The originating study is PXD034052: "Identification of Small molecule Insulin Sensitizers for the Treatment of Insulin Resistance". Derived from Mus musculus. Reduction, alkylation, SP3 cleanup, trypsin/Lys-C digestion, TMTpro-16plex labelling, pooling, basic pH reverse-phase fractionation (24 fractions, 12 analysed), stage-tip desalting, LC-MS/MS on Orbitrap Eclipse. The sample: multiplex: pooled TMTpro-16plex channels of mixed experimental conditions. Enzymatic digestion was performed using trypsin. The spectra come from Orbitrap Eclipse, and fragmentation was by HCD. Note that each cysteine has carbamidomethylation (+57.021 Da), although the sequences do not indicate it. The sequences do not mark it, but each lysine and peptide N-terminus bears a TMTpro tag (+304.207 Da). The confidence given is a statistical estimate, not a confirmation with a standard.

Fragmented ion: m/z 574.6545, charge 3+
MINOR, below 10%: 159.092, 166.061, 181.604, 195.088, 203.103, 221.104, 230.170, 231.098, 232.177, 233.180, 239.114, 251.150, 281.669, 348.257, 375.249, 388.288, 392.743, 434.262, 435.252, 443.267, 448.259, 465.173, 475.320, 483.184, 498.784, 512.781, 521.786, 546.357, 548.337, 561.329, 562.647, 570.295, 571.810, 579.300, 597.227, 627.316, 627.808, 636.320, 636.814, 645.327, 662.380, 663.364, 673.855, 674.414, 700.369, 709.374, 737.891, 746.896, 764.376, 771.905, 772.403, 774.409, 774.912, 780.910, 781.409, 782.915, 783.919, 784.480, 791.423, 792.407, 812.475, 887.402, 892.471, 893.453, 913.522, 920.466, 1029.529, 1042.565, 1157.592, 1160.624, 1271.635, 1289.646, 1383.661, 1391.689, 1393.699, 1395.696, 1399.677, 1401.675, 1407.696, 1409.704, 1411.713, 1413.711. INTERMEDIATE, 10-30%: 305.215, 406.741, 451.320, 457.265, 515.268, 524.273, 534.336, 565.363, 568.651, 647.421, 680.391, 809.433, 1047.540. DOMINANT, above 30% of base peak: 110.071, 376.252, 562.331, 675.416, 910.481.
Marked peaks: 451.32 [y1 +K]; 565.36 [y2 +N]; 680.39 [y3 +D]; 809.43 [y4 +E]; 910.48 [y5 +T]; 1047.54 [y6 +H]; 524.27 [y6 2+]; 1160.62 [y7 +I]; 673.86 [y8 2+ +W]; 376.25 [b1 +A]; 562.33 [b2 +W]; 675.42 [b3 +I]; 812.48 [b4 +H]; 406.74 [b4 2+]; 913.52 [b5 +T]; 457.27 [b5 2+]; 1042.57 [b6 +E]; 521.79 [b6 2+]; 1157.59 [b7 +D]; 579.30 [b7 2+]; 1271.64 [b8 +N]; 636.32 [b8 2+]; 548.34 [y2-NH3]; 662.38 [y3-H2O]; 663.36 [y3-NH3]; 791.42 [y4-H2O]; 792.41 [y4-NH3]; 892.47 [y5-H2O]; 893.45 [y5-NH3]; 1029.53 [y6-H2O]; 515.27 [y6-H2O 2+]; 571.81 [y7-H2O 2+]; 448.26 [b5-H2O 2+]; 512.78 [b6-H2O 2+]; 570.30 [b7-H2O 2+]; 627.32 [b8-H2O 2+]; 627.81 [b8-NH3 2+]; 348.26 [a1]; 534.34 [a2]; 647.42 [a3]; 784.48 [a4]; 568.65 [p-H2O 3+]; 203.10 [TE-CO internal]; 221.10 [HT-H2O internal]; 231.10 [TE internal]; 239.11 [HT internal]; 251.15 [IH internal]; 483.18 [HTED internal]; 110.07 [H immonium]; 159.09 [W immonium]; 305.22 [whole tag]
What it could be:
* AWIHTEDNK (0.99)
Formula: C65[13C]14H122N16[15N]4O22; Matched intensity: 81%; Backbone bonds with an ion: 8 of 8; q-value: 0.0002; Observed mass: 1720.942 Da; Order not shown by the fragments: none